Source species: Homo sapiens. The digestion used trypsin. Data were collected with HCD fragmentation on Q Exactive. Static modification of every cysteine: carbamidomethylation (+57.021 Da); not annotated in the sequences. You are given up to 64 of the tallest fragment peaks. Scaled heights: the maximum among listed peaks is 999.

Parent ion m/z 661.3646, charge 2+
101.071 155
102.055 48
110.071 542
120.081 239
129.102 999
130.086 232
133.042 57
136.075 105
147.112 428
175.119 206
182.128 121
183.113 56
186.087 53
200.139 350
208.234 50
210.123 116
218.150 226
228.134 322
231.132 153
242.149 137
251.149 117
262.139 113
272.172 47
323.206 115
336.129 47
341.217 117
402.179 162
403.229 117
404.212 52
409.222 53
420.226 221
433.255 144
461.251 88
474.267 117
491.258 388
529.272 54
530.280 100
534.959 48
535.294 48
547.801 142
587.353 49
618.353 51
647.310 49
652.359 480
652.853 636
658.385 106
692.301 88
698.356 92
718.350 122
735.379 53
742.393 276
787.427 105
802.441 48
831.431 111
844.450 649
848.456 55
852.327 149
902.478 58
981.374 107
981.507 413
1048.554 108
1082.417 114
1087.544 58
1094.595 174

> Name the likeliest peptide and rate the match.
QVLHGEALAGQAK, almost certain, 99%

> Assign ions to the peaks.
ion	m/z
y1-H2O	129.102
y9	844.450
precursor-NH3^2	652.853
H immonium	110.071
precursor-H2O^2	652.359
y1	147.112
y10	981.507
y10^2	491.258
a2	200.139
b2	228.134
y1-NH3	130.086
y2	218.150
y11	1094.595
a1	101.071
y11^2	547.801
LAG internal	242.149
b7-NH3	718.350
y5	474.267
y4	403.229
b3	341.217
LH internal	251.149
b2-H2O	210.123
b3-H2O	323.206
b8-NH3	831.431
y7	658.385
y8	787.427
b4-NH3	461.251
b9-NH3	902.478
b11-NH3	1087.544
b8	848.456
b7	735.379
GQ internal	186.087
y6	587.353
b6-NH3	647.310
b5	535.294
E immonium	102.055

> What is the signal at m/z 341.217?
For m/z 341.217, the assignment is b3: the first 3 residues (QVL), charge 1+.